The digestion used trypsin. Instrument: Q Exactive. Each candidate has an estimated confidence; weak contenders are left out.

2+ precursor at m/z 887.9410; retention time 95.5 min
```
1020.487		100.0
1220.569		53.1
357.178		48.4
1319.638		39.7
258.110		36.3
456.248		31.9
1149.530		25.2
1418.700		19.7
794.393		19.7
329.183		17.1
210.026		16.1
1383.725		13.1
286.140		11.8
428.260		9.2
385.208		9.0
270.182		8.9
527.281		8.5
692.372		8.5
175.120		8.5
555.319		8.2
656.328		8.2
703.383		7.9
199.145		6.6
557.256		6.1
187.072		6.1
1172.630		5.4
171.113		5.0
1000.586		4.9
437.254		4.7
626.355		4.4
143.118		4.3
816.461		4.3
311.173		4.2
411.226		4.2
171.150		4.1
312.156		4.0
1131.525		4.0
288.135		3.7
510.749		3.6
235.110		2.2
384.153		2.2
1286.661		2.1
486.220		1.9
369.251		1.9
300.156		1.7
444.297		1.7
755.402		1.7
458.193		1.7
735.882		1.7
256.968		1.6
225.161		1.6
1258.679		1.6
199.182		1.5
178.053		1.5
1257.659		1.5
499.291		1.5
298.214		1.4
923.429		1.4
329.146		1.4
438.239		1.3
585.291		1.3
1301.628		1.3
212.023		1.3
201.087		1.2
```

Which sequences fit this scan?
* ADAVVVAEPEPMEYVR [99%]

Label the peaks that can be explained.
175.120: y1, 437.254: y3, 794.393: y6, 923.429: y7, 1020.487: y8, 510.749: y8++, 1149.530: y9, 1220.569: y10, 1319.638: y11, 1418.700: y12, 187.072: b2, 258.110: b3, 357.178: b4, 456.248: b5, 555.319: b6, 626.355: b7, 755.402: b8, 1131.525: y9-H2O, 1301.628: y11-H2O, 438.239: b5-H2O, 329.183: a4, 143.118: internal AV-CO, 171.113: internal AV, 171.150: internal VV-CO, 199.145: internal VV, 201.087: internal AE, 270.182: internal AVV, 286.140: internal DAV, 298.214: internal VVV, 300.156: internal VAE, 369.251: internal AVVV, 385.208: internal DAVV